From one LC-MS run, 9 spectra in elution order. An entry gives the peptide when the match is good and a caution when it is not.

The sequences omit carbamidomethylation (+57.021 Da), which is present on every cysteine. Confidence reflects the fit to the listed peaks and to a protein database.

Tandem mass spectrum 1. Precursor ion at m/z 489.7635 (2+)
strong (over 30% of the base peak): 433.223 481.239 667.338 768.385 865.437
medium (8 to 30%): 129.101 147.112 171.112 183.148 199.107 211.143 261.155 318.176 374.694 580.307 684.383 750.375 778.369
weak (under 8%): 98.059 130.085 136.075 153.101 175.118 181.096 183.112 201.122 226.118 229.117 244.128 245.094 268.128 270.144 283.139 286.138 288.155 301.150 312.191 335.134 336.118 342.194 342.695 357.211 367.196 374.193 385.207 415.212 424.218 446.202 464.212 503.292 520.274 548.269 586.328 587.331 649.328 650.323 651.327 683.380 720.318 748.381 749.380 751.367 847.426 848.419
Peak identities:
768.39  y7
433.22  y8(2+)
667.34  y6
481.24  y4
865.44  y8
171.11  internal PT-CO
318.18  y3
183.15  a2
129.10  y1-H2O
199.11  internal PT
580.31  y5
211.14  b2
261.16  y2
147.11  y1
750.38  y7-H2O
268.13  internal PTS-H2O
385.21  internal PTSV
270.14  internal TSV-H2O
424.22  y8-H2O(2+)
181.10  internal PT-H2O
464.21  y4-NH3
286.14  internal PTS
136.08  imm Y
244.13  y2-NH3
335.13  internal YGN
130.09  y1-NH3
847.43  y8-H2O
649.33  y6-H2O
848.42  y8-NH3
288.16  internal TSV
301.15  y3-NH3
312.19  b3
548.27  internal PTSVY
Best hit: LPTSVYGNK
Conf.: confident, 99%

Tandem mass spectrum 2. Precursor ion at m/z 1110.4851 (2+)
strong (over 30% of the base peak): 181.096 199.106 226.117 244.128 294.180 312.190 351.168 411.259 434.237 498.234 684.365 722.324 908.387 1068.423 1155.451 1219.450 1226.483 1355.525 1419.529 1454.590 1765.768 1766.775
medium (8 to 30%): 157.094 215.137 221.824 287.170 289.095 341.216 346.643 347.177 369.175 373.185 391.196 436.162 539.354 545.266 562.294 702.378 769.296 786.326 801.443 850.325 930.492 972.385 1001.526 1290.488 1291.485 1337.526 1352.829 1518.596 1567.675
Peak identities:
1226.48  y11-CH4SO
1355.53  y12-CH4SO
1454.59  y13-CH4SO
294.18  internal PTI-H2O
312.19  internal PTI
1155.45  y10-CH4SO
434.24  y4-CH4SO
351.17  y3
722.32  y6-CH4SO
411.26  internal PTIV
1219.45  y10
1068.42  y9-CH4SO
908.39  y8-CH4SO
1419.53  y12
498.23  y4
684.37  b6-H2O
562.29  y5-CH4SO
801.44  b7
786.33  y6
1291.49  y11+i
1518.60  y13
1567.68  y14-CH4SO
702.38  b6
1001.53  b9
972.39  y8
373.19  b3-H2O
1290.49  y11
391.20  b3
930.49  b8
769.30  y6-NH3
436.16  internal CQF
287.17  y3-CH4SO
Best hit: FDKPTIVEASCGECQFGM[Oxidation]K
Conf.: confident, 99%

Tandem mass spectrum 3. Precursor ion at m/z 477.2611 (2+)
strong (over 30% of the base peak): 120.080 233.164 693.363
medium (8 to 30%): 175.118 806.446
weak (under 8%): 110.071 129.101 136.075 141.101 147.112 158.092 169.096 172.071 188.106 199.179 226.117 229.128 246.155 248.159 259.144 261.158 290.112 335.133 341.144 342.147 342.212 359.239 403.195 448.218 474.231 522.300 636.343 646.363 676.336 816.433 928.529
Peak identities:
693.36  y6
233.16  a2
120.08  imm F
806.45  y7
175.12  y1
335.13  internal GNY
522.30  y4
246.16  y2
636.34  y5
261.16  b2
676.34  y6-NH3
136.08  imm Y
359.24  y3
342.21  y3-NH3
172.07  internal GN
448.22  internal IGNY
158.09  y1-NH3
229.13  y2-NH3
Best hit: FIGNYLAR
Conf.: confident, 99%

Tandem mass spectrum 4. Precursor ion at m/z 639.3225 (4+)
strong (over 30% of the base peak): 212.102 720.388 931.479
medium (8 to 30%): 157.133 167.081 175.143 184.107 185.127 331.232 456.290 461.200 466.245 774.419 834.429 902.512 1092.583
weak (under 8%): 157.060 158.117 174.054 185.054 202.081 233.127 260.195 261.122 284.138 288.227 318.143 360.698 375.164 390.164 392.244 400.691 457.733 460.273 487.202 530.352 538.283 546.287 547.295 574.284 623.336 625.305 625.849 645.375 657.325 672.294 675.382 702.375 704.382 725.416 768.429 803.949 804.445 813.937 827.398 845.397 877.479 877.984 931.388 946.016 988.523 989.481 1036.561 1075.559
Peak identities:
456.29  y7(2+)
877.98  y15(2+)+i
625.85  y10(2+)
675.38  y11(2+)
768.43  y13(2+)
202.08  b2
804.45  y14(2+)+i
877.48  y15(2+)
803.95  y14(2+)
946.02  y16(2+)
185.05  b2-NH3
Best hit: SNSDLM[Oxidation]HFASVVSHDLREPLRK
Conf.: probable, 90%

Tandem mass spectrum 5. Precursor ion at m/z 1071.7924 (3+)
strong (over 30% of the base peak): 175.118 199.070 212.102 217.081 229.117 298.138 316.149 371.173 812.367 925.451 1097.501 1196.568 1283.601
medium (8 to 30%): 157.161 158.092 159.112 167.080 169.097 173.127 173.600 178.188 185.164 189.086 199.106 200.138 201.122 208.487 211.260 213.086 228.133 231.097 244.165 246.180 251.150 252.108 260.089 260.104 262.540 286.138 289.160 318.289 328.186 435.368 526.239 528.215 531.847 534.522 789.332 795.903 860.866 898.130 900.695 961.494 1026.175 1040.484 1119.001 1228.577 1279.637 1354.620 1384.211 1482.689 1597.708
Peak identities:
298.14  b3-H2O
1097.50  y9
1283.60  y11
199.07  b2-H2O
925.45  y7
316.15  b3
229.12  internal ID
175.12  y1
217.08  b2
812.37  y6
1196.57  y10
286.14  internal GDI
1597.71  y14
201.12  internal TV
1040.48  y8
1482.69  y13
289.16  y2
228.13  internal IN
200.14  internal IN-CO
328.19  internal VID
189.09  a2
173.13  internal TV-CO
158.09  y1-NH3
Best hit: DTVIDFGDDGNGICHDQASVGDICYSINR
Conf.: probable, 90%

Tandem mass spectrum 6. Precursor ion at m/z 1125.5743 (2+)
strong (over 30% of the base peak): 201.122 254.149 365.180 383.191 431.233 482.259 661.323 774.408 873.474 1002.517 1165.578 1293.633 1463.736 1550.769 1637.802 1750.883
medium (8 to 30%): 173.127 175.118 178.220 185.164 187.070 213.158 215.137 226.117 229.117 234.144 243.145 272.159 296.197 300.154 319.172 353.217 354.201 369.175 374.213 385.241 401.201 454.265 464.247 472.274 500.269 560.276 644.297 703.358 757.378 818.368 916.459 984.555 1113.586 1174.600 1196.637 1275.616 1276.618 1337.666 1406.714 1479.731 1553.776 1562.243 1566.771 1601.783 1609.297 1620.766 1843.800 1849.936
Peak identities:
1276.62  b12
319.17  y3
1337.67  y12
1566.77  y15
213.16  b2
1479.73  y14
175.12  y1
185.16  a2
1174.60  y11
Best hit: VIIDDKSAAYEAVQSLIDSGR
Conf.: probable, 90%

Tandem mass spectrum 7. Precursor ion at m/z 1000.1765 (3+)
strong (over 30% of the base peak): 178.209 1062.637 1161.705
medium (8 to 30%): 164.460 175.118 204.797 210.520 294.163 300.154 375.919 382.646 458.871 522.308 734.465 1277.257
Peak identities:
1062.64  y10
1161.71  y11
734.47  y6
522.31  y4
175.12  y1
300.15  b3
Best hit: EGISKEEM[Oxidation]MEAMGIATLVGGTIVIPHLR
Conf.: unlikely, 20%
Also possible: EGISKEEMM[Oxidation]EAMGIATLVGGTIVIPHLR (unlikely, 20%); EGISKEEMMEAM[Oxidation]GIATLVGGTIVIPHLR (unlikely, 20%)
Localization is not certain.

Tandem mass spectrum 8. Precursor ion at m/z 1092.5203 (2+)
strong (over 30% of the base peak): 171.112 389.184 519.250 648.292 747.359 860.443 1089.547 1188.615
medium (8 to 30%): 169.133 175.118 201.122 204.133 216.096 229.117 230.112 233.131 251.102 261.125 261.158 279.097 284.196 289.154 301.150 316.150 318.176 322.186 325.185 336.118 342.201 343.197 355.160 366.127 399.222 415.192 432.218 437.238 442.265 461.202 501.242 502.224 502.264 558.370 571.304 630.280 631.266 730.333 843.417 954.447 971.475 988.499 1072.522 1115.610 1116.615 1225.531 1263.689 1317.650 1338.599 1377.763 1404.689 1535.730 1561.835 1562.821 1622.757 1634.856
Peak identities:
519.25  y5
648.29  y6
747.36  y7
1089.55  y10
860.44  y8
1188.62  y11
171.11  b2
502.22  y5-NH3
318.18  y3
971.48  y9-NH3
1404.69  y13
432.22  y4
229.12  internal LD
251.10  internal YS
631.27  y6-NH3
284.20  b3
399.22  b4
230.11  internal TQ
343.20  internal TQI
204.13  y2
730.33  y7-NH3
630.28  y6-H2O
988.50  y9
1072.52  y10-NH3
415.19  y4-NH3
1622.76  y15
1317.65  y12
442.27  internal VTQI
366.13  internal DYS
325.19  internal TQI-H2O
301.15  y3-NH3
316.15  internal SEV
201.12  internal VT
342.20  internal LLD
279.10  internal DY
843.42  y8-NH3
1535.73  y14
501.24  y5-H2O
Best hit: GLLDYSMSEVTQIVESNNGK
Conf.: confident, 99%

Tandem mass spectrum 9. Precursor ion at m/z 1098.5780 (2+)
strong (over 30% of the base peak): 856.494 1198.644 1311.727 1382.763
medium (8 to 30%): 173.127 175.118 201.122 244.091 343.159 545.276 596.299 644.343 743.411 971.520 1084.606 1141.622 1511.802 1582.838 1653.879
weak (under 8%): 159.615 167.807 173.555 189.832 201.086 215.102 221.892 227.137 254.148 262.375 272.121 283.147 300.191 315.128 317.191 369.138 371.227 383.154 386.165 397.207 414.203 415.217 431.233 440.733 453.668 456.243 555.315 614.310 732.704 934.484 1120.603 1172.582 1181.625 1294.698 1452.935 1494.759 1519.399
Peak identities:
1198.64  y12
1311.73  y13
1382.76  y14
856.49  y8
1511.80  y15
1582.84  y16
1141.62  y11
971.52  y9
644.34  y6
743.41  y7
173.13  a2
545.28  y5
1653.88  y17
343.16  internal VDQ
175.12  y1
1084.61  y10
244.09  internal DQ
201.12  b2
596.30  b6-H2O
315.13  internal DQA
1181.63  y12-NH3
614.31  b6
431.23  y4
317.19  y3
1294.70  y13-NH3
386.17  internal DQAA
201.09  internal AE
272.12  internal AAE
300.19  b3
414.20  y4-NH3
415.22  b4
397.21  b4-H2O
456.24  internal LVDQ
215.10  internal VD
Best hit: SLVDQAAEALGGLDIVVNNAAR
Conf.: confident, 99%

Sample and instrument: The sample originates from Flavobacterium johnsoniae UW101. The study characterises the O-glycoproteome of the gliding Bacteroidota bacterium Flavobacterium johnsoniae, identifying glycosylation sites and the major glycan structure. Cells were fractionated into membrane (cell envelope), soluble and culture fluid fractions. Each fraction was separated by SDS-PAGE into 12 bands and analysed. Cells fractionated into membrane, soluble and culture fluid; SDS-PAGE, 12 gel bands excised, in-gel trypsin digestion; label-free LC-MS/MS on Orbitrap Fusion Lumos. Experimental condition: strain: UW101; material: soluble fraction; extract: SDS-PAGE gel bands, trypsin digest. Proteins were digested with trypsin. The instrument was Orbitrap Fusion Lumos.